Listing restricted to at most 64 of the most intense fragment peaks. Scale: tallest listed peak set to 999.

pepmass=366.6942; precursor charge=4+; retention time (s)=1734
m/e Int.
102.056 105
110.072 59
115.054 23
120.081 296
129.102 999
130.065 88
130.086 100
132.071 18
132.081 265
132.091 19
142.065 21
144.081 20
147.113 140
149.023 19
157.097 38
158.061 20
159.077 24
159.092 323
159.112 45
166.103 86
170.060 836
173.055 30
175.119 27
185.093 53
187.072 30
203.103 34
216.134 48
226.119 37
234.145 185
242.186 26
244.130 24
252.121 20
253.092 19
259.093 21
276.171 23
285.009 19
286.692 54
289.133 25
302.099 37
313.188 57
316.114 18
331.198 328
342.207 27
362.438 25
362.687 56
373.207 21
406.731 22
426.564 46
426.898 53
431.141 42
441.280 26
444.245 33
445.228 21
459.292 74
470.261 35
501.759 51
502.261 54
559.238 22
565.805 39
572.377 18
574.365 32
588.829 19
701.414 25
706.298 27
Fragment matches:
y1: 147.113
y2: 234.145
y3: 331.198
y3(2+): 166.103
y4: 459.292
y5: 572.377
y5(2+): 286.692
y6: 701.414
y8(2+): 444.245
y9(2+): 501.759
y10(2+): 565.805
y11(3+): 426.564
y1-H2O: 129.102
y1-NH3: 130.086
y2-H2O: 216.134
y3-H2O: 313.188
y3-H2O(2+): 157.097
y4-H2O: 441.280
y6-H2O(2+): 342.207
y7-H2O(2+): 406.731
b3-NH3: 445.228
p-NH3(4+): 362.438
DGE internal: 302.099
GEE internal: 316.114
DGEE internal: 431.141
imm. E: 102.056
imm. F: 120.081
imm. W: 159.092
y11(3+) M+1: 426.898
y9(2+) M+1: 502.261
Ranked matches:
- WFKDGEEIKPSK | 99%
Modified residues: none | Chemical formula: C68H102N16O20 | Calculated monoisotopic mass: 1462.7456 Da | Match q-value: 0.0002 | Measured neutral mass: 1462.748 Da | Residues the ladder does not order: G5-E6

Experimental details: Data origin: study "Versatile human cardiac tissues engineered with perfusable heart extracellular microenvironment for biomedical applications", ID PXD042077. Species sampled: Sus scrofa domesticus. Conditions of this sample: material: decellularized heart extracellular matrix hydrogel. The enzyme used for digestion was trypsin. MS instrument: Q Exactive HF | fragmentation: HCD.